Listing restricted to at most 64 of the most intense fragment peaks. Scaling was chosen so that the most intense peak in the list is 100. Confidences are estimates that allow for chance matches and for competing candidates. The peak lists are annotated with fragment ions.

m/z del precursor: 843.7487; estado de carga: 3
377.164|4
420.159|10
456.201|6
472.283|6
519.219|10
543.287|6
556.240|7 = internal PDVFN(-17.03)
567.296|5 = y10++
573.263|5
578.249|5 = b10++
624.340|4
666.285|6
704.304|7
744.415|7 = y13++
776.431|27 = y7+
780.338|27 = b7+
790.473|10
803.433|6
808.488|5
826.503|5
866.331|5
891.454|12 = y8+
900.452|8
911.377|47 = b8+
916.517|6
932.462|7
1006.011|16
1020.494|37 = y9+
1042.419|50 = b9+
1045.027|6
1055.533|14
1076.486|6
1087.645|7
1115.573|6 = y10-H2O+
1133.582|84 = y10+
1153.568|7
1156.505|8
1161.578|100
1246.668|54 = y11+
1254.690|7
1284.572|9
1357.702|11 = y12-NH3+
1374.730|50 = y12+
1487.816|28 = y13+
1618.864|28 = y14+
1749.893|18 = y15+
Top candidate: AH(+15.99)PDVFN(-17.03)MMLQILEDGRLTDSK
Chance of being right: 0.25
Other possibilities: AHP(+15.99)DVFN(-17.03)MMLQILEDGRLTDSK, probability 0.10; AHPDVFN(-17.03)M(+15.99)MLQILEDGRLTDSK, probability 0.05
These differ only in where the modification sits.
Observed mass: 2528.224 Da

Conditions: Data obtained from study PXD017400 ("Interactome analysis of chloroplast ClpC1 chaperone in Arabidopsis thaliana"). Sampled organism(s): Arabidopsis thaliana. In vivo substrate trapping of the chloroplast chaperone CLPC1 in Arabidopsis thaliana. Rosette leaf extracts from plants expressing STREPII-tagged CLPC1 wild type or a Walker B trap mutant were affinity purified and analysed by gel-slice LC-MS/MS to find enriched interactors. Sample details: material: rosette leaf, StrepTactin affinity eluate. Cleaved with trypsin. Recorded on Q Exactive.